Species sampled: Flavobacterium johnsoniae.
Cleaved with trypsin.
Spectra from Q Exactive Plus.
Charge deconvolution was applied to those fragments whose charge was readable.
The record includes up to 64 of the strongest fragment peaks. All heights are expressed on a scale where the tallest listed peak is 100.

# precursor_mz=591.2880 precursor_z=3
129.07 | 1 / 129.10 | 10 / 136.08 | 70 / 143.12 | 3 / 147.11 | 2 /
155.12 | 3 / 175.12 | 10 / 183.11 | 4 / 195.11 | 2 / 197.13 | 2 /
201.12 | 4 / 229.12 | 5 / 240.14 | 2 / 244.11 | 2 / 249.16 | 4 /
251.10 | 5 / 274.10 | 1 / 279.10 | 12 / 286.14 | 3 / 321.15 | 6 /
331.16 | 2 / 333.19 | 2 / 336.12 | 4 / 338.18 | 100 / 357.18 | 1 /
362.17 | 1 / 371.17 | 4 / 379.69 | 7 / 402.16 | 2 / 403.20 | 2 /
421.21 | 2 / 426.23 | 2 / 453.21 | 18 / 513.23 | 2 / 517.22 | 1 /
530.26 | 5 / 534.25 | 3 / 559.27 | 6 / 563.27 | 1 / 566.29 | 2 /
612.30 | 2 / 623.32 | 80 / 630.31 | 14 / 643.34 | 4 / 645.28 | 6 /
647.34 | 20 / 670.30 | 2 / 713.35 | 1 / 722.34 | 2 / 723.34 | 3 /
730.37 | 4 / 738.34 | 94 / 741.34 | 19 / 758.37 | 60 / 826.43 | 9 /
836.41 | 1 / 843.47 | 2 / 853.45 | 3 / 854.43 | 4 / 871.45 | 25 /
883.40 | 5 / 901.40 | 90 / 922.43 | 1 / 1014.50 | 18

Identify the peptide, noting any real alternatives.
LDKSDAQIYDGLDYR (0.99)

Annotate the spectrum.
y1 (175.12) | y2 (338.18) | y3 (453.21) | y4 (566.29) | y5 (623.32) | y6 (738.34) | y7 (901.40) | y8 (1014.50) | b2 (229.12) | b5 (559.27) | b6 (630.31) | b7 (758.37) | b7 2+ (379.69) | b8 (871.45) | y2-NH3 (321.15) | y7-H2O (883.40) | y9-NH3 2+ (563.27) | b4-H2O (426.23) | b6-H2O (612.30) | b7-NH3 (741.34) | b7-NH3 2+ (371.17) | b8-H2O (853.45) | b8-NH3 (854.43) | a2 (201.12) | a7 (730.37) | int(YD-CO) (251.10) | int(SDA) (274.10) | int(YD) (279.10) | int(DGL) (286.14) | int(DKS) (331.16) | int(YDG) (336.12) | int(SDAQ) (402.16) | imm(Y) (136.08)

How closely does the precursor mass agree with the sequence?
Theory gives m/z 591.2881; the error is then -0.2 ppm.